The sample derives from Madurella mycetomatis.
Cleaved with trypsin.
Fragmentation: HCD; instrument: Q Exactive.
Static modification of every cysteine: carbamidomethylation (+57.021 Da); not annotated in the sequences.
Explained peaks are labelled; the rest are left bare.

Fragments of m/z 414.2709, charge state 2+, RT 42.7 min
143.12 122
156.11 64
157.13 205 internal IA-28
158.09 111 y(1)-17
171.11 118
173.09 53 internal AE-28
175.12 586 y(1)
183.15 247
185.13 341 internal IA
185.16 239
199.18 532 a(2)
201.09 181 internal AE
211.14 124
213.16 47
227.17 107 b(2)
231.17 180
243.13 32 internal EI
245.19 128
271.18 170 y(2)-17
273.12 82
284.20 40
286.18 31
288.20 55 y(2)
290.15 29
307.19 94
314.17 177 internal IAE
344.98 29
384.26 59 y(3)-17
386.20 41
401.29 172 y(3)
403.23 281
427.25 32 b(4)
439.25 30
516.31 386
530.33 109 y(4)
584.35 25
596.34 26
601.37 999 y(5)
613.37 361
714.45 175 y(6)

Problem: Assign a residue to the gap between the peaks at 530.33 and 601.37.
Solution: That is a gap of 71.04, so it matches alanine (A) (residue mass 71.04).

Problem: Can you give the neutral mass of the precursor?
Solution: With 1.00728 as the proton mass, (m/z − 1.00728) × 2 = 826.527 Da.

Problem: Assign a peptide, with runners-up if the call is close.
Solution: LIAEILR (99%)

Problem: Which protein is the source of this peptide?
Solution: ATP-dependent 6-phosphofructokinase (MMYC01_206526, A0A175VSN8), residues 711 to 717.

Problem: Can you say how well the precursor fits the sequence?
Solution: That is an error of -0.5 ppm, since the calculated m/z is 414.2711.

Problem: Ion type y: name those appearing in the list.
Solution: y1, y2, y3, y4, y5 and y6.